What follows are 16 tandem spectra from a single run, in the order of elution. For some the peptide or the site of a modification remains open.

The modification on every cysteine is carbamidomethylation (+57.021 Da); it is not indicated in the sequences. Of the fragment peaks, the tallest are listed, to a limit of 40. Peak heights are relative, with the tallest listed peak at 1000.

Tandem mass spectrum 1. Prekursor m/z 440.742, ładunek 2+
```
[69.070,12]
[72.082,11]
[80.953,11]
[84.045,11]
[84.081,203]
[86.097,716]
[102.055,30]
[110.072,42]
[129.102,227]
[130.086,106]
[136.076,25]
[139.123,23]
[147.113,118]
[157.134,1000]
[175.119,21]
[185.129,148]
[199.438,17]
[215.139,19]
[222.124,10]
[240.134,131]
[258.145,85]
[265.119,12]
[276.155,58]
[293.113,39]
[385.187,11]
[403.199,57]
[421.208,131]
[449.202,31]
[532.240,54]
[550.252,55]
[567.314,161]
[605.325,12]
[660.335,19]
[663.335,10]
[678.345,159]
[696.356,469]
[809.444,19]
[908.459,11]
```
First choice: AIEKYEK [confident]
Fragment ions: 147.113 y1 | 276.155 y2 | 567.314 y4 | 696.356 y5 | 809.444 y6 | 185.129 b2 | 605.325 b5 | 129.102 y1-H2O | 130.086 y1-NH3 | 258.145 y2-H2O | 421.208 y3-H2O | 678.345 y5-H2O | 157.134 a2 | 265.119 int YE-CO | 293.113 int YE | 550.252 int EKYE | 84.045 imm. E-H2O | 84.081 imm. K-NH3 | 86.097 imm. L/I | 102.055 imm. E | 136.076 imm. Y

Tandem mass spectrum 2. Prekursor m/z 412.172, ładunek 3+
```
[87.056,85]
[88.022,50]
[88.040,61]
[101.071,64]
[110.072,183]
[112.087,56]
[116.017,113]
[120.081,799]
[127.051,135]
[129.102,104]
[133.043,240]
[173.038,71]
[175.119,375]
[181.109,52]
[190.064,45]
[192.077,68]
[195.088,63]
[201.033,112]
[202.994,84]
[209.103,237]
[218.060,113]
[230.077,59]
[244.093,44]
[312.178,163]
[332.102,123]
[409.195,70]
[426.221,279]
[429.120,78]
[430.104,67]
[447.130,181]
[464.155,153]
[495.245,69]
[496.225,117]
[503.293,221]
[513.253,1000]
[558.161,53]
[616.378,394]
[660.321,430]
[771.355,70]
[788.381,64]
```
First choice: CGNDQFSNHR [confident]
Protein's organism: Schistosoma mansoni
Fragment ions: 175.119 y1 | 312.178 y2 | 426.221 y3 | 513.253 y4 | 660.321 y5 | 788.381 y6 | 218.060 b2 | 332.102 b3 | 447.130 b4 | 409.195 y3-NH3 | 495.245 y4-H2O | 496.225 y4-NH3 | 771.355 y6-NH3 | 429.120 b4-H2O | 430.104 b4-NH3 | 558.161 b5-NH3 | 133.043 a1 | 190.064 a2 | 230.077 int ND | 244.093 int DQ | 87.056 imm. N | 88.040 imm. D | 101.071 imm. Q | 110.072 imm. H | 112.087 imm. R-NH3 | 120.081 imm. F

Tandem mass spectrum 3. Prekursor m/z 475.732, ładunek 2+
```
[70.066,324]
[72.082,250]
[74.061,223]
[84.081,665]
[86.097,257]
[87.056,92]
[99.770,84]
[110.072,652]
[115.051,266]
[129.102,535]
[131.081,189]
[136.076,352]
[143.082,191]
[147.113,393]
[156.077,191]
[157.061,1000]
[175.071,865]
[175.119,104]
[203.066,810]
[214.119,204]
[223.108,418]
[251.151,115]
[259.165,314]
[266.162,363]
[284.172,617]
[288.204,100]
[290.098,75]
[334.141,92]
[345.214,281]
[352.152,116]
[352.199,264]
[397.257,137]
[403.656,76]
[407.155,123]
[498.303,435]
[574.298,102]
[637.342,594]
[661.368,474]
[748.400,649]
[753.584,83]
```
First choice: SDSYTLHK [confident]
Fragment ions: 147.113 y1 | 284.172 y2 | 397.257 y3 | 498.303 y4 | 661.368 y5 | 748.400 y6 | 203.066 b2 | 290.098 b3 | 129.102 y1-H2O | 266.162 y2-H2O | 175.071 a2 | 251.151 int LH | 334.141 int SYT-H2O | 352.152 int SYT | 352.199 int TLH | 74.061 imm. T | 84.081 imm. K-NH3 | 86.097 imm. L/I | 110.072 imm. H | 136.076 imm. Y

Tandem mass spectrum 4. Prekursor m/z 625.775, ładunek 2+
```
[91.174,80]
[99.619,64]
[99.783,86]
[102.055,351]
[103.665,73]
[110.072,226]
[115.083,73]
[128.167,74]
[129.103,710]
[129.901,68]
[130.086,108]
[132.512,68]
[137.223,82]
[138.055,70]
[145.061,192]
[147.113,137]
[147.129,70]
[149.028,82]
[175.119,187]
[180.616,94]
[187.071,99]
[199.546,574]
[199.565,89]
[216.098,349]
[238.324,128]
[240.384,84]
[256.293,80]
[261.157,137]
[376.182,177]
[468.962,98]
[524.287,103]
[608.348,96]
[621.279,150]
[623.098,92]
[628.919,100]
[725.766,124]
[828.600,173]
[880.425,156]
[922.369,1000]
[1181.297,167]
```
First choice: SGALGDEQASCR [probable]
Fragment ions: 175.119 y1 | 621.279 y5 | 922.369 y8 | 145.061 b2 | 216.098 b3 | 102.055 imm. E

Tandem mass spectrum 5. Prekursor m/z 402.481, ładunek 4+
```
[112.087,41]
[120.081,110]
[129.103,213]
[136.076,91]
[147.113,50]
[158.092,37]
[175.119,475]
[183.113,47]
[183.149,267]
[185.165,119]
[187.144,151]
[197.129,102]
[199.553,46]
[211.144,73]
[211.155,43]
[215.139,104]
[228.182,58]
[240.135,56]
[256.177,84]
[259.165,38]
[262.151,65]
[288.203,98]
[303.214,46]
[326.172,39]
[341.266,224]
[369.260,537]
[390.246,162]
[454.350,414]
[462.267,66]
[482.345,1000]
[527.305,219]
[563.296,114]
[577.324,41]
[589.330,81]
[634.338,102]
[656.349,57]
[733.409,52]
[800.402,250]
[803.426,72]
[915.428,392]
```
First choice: RVLLPIDGSEHSKR [confident]
Fragment ions: 175.119 y1 | 303.214 y2 | 390.246 y3 | 527.305 y4 | 656.349 y5 | 800.402 y7 | 915.428 y8 | 256.177 b2 | 369.260 b3 | 482.345 b4 | 158.092 y1-NH3 | 120.081 b2-NH3^2 | 228.182 a2 | 341.266 a3 | 454.350 a4 | 183.149 int LP-CO | 211.144 int LP | 326.172 int PID | 112.087 imm. R-NH3

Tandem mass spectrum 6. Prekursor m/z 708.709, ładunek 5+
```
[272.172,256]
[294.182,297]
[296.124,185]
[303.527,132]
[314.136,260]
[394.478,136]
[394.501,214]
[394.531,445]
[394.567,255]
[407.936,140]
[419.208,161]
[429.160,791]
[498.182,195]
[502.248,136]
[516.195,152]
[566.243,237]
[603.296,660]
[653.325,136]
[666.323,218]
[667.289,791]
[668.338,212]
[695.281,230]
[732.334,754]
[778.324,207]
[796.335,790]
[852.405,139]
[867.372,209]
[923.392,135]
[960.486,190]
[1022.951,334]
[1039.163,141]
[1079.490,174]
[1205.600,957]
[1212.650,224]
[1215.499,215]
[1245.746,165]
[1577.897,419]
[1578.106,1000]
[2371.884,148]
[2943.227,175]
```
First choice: FSNYSNSVHQQHHVYSEIPTDDSAETM[+15.9949]M[+15.9949]PR [probable]
Protein's organism: Schistosoma mansoni
Fragment ions: 272.172 y2 | 419.208 y3 | 566.243 y4 | 667.289 y5 | 796.335 y6 | 867.372 y7 | 1022.951 b17^2 | 1079.490 b18^2 | 502.248 y4-CH4SO | 603.296 y5-CH4SO | 732.334 y6-CH4SO | 778.324 y6-H2O | 695.281 b6-H2O | 296.124 int PTD-H2O | 314.136 int PTD | 429.160 int PTDD | 516.195 int PTDDS

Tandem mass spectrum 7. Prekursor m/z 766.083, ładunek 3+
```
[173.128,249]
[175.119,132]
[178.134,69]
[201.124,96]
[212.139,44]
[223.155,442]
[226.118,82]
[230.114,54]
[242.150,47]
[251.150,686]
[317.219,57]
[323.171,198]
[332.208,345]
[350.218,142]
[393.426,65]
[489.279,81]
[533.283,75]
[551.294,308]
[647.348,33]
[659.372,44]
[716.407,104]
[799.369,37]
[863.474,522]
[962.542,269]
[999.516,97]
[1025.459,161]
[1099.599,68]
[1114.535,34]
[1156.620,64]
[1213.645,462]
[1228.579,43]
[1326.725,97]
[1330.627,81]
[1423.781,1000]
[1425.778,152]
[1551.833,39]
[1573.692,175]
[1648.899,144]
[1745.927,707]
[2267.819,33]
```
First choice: HLVSNPPQPIGGHVFQVTVNR [confident]
Fragment ions: 175.119 y1 | 489.279 y4 | 716.407 y6 | 863.474 y7 | 962.542 y8 | 1099.599 y9 | 1156.620 y10 | 1213.645 y11 | 1326.725 y12 | 1423.781 y13 | 1551.833 y14 | 1648.899 y15 | 251.150 b2 | 350.218 b3 | 551.294 b5 | 332.208 b3-H2O | 533.283 b5-H2O | 223.155 a2 | 173.128 int VT-CO | 201.124 int VT | 226.118 int PQ | 323.171 int PPQ

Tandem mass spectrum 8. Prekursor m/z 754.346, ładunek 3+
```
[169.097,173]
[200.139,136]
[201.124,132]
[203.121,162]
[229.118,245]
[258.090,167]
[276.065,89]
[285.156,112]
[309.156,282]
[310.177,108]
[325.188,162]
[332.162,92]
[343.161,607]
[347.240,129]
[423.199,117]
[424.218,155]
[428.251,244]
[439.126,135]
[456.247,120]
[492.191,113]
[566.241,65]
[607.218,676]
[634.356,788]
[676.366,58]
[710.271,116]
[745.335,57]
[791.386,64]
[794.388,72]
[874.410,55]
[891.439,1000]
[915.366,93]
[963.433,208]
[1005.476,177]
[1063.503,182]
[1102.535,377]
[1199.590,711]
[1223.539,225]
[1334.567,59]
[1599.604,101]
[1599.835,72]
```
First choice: LDNLPAYCDPPNPCPLNYK [probable]
Protein's organism: Schistosoma mansoni
Fragment ions: 310.177 y2 | 424.218 y3 | 634.356 y5 | 794.388 y6 | 891.439 y7 | 1005.476 y8 | 1102.535 y9 | 1199.590 y10 | 229.118 b2 | 343.161 b3 | 456.247 b4 | 874.410 y7-NH3 | 201.124 a2 | 428.251 a4 | 169.097 int PA | 258.090 int PC | 276.065 int CD | 309.156 int PPN | 325.188 int NLP | 332.162 int PAY | 439.126 int YCD | 492.191 int PAYC | 566.241 int PPNPC | 607.218 int PAYCD | 745.335 int PCPLNY

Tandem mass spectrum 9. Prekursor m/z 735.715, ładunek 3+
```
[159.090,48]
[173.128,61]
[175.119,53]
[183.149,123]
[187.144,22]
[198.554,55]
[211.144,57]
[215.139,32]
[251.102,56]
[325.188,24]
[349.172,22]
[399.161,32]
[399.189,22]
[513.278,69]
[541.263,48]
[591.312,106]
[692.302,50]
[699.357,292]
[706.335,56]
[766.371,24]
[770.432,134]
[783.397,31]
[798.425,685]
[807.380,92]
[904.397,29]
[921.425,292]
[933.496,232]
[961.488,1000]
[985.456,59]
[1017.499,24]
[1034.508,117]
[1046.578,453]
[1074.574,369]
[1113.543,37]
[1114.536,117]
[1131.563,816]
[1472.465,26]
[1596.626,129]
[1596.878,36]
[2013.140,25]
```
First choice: DRLQWVYIPLNTDNKSDK [confident]
Fragment ions: 349.172 y3 | 591.312 y5 | 706.335 y6 | 807.380 y7 | 921.425 y8 | 1034.508 y9 | 1131.563 y10 | 513.278 b4 | 699.357 b5 | 798.425 b6 | 961.488 b7 | 1074.574 b8 | 904.397 y8-NH3 | 1113.543 y10-H2O | 1114.536 y10-NH3 | 770.432 a6 | 933.496 a7 | 1046.578 a8 | 183.149 int IP-CO | 211.144 int IP | 325.188 int PLN | 541.263 int PLNTD | 159.090 imm. W

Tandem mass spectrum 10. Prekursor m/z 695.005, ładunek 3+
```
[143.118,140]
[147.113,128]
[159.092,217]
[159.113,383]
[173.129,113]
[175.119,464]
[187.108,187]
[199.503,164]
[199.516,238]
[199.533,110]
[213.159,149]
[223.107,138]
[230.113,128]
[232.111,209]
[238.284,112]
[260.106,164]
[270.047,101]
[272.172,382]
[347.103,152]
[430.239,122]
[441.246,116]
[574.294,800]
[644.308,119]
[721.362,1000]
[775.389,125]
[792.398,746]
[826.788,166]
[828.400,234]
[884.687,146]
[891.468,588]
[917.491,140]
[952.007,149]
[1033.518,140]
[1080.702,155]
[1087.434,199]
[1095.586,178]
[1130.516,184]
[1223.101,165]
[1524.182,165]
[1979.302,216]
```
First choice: NPSTLMTTSCVVAFGSSAPR [probable]
Fragment ions: 175.119 y1 | 272.172 y2 | 430.239 y4 | 574.294 y6 | 721.362 y7 | 792.398 y8 | 891.468 y9 | 644.308 b6 | 232.111 int CV-CO | 260.106 int CV

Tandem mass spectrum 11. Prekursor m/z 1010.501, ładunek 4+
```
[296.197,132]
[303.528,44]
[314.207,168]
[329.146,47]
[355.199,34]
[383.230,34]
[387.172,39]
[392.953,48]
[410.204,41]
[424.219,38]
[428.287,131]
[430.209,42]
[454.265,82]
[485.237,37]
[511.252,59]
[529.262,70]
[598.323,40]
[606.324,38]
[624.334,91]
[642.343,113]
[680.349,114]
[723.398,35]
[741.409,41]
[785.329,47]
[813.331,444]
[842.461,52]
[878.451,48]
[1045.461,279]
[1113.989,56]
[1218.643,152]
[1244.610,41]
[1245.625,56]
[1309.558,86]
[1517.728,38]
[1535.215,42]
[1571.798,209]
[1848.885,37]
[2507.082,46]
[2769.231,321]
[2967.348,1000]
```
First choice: IVTSTGTVTIVPTPGFQIHPPRPQPECISDYCSNGGR [possible]
Fragment ions: 813.331 y7 | 1045.461 y18^2 | 1113.989 y19^2 | 2769.231 y24 | 2967.348 y26 | 314.207 b3 | 842.461 b24^3 | 296.197 b3-H2O | 383.230 b4-H2O | 642.343 b7-H2O | 741.409 b8-H2O | 430.209 int PGFQ | 680.349 int PGFQIH

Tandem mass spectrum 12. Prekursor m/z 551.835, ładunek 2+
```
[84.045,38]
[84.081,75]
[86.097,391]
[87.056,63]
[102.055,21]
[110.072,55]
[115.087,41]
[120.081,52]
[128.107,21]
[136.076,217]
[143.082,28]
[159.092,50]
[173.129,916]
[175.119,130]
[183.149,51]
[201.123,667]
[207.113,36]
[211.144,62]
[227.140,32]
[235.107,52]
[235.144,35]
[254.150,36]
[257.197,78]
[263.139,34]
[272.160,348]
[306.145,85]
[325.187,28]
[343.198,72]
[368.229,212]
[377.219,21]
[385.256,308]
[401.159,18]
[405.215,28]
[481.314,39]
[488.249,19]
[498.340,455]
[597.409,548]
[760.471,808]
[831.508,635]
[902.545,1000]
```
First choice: SLAAYVLPIR [confident]
Protein's organism: Schistosoma mansoni
Fragment ions: 175.119 y1 | 385.256 y3 | 498.340 y4 | 597.409 y5 | 760.471 y6 | 831.508 y7 | 902.545 y8 | 201.123 b2 | 272.160 b3 | 343.198 b4 | 368.229 y3-NH3 | 481.314 y4-NH3 | 254.150 b3-H2O | 325.187 b4-H2O | 488.249 b5-H2O | 173.129 a2 | 115.087 int AA-CO | 143.082 int AA | 183.149 int LP-CO | 207.113 int AY-CO | 211.144 int LP | 235.107 int AY | 235.144 int YV-CO | 263.139 int YV | 306.145 int AAY | 405.215 int AAYV | 86.097 imm. L/I | 136.076 imm. Y

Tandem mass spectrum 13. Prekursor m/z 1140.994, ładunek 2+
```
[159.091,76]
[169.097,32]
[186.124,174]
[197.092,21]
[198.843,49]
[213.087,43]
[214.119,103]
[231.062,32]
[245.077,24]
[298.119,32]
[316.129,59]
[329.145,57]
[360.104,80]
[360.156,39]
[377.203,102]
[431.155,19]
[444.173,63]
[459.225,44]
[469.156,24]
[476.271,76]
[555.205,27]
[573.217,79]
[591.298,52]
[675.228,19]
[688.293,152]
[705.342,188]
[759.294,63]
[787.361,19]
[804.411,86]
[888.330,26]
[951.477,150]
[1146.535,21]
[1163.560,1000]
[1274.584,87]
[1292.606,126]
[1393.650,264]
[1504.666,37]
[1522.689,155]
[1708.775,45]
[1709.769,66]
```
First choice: NVDDEWETEPDFVNDVTEK [confident]
Protein's organism: Schistosoma mansoni
Fragment ions: 377.203 y3 | 476.271 y4 | 591.298 y5 | 705.342 y6 | 804.411 y7 | 951.477 y8 | 1163.560 y10 | 1292.606 y11 | 1393.650 y12 | 1522.689 y13 | 1708.775 y14 | 214.119 b2 | 329.145 b3 | 444.173 b4 | 573.217 b5 | 759.294 b6 | 888.330 b7 | 1146.535 y10-NH3 | 1274.584 y11-H2O | 197.092 b2-NH3 | 555.205 b5-H2O | 186.124 a2 | 213.087 int PD | 231.062 int DD | 245.077 int DE | 298.119 int EW-H2O | 316.129 int EW | 360.104 int DDE | 360.156 int PDF | 431.155 int DEW | 459.225 int PDFV | 688.293 int PDFVND | 159.091 imm. W | 1709.769 y14 iso1

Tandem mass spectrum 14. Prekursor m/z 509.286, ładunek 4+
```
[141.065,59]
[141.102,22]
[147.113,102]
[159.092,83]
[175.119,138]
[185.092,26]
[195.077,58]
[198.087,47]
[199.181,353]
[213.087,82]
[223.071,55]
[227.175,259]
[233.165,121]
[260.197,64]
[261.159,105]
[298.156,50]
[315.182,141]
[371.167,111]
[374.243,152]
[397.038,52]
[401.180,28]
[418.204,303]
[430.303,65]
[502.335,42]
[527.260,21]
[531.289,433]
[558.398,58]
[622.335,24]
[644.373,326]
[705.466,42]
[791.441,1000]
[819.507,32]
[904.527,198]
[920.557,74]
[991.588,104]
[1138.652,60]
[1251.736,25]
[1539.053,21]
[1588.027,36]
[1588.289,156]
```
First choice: NAAPDWKLFATNFKGIIK [probable]
Protein's organism: Schistosoma mansoni
Fragment ions: 147.113 y1 | 260.197 y2 | 430.303 y4 | 558.398 y5 | 705.466 y6 | 819.507 y7 | 920.557 y8 | 991.588 y9 | 1138.652 y10 | 1251.736 y11 | 159.092 imm. W
Another precursor seems to contribute: ILFLLGADR [z=2] - 175.119 y1 | 227.175 b2 | 374.243 b3 | 418.204 y4 | 531.289 y5 | 644.373 y6 | 791.441 y7 | 904.527 y8

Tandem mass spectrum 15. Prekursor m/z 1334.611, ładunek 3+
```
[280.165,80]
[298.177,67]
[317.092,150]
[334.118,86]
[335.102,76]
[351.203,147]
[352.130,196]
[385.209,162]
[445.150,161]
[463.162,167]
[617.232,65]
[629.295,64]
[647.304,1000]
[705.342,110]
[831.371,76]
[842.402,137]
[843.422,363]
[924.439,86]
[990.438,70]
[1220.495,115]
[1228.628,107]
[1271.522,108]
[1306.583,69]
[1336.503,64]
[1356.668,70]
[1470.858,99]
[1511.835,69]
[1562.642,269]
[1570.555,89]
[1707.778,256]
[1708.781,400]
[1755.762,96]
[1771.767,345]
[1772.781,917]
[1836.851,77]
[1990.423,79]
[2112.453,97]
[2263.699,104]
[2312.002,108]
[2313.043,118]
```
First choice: CSSQPGLTYDPVPSLSPITTEPINLDDDM[+15.9949]HAEQTEK [possible]
Fragment ions: 705.342 y6 | 842.402 y7 | 1771.767 y15 | 2313.043 y20 | 335.102 b3 | 463.162 b4 | 617.232 b6 | 831.371 b8 | 1707.778 y15-CH4SO | 317.092 b3-H2O | 445.150 b4-H2O | 280.165 int PSL-H2O | 298.177 int PSL | 385.209 int PSLS | 647.304 int PGLTYD | 1708.781 y15-CH4SO iso1

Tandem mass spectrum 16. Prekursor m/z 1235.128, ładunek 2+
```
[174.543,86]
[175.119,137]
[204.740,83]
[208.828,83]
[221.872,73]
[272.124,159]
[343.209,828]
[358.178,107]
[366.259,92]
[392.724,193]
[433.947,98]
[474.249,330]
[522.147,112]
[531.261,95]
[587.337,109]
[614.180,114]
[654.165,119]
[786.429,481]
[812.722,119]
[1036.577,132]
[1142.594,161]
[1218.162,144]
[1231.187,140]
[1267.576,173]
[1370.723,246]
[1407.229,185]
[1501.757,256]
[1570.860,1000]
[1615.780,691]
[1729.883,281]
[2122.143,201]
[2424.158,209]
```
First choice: GVDLDQLLDMNLDQIAQLMPAR [probable]
Protein's organism: Schistosoma mansoni
Fragment ions: 175.119 y1 | 343.209 y3 | 474.249 y4 | 587.337 y5 | 786.429 y7 | 1142.594 y10 | 1615.780 y14 | 272.124 b3

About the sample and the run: Sample source (organism): Schistosoma mansoni. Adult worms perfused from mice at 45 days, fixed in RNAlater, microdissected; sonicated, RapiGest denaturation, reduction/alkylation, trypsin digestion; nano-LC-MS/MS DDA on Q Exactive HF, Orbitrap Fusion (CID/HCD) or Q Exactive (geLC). The sample: material: esophageal fragment; time: adult, 45 days after mouse infection. Protease: trypsin.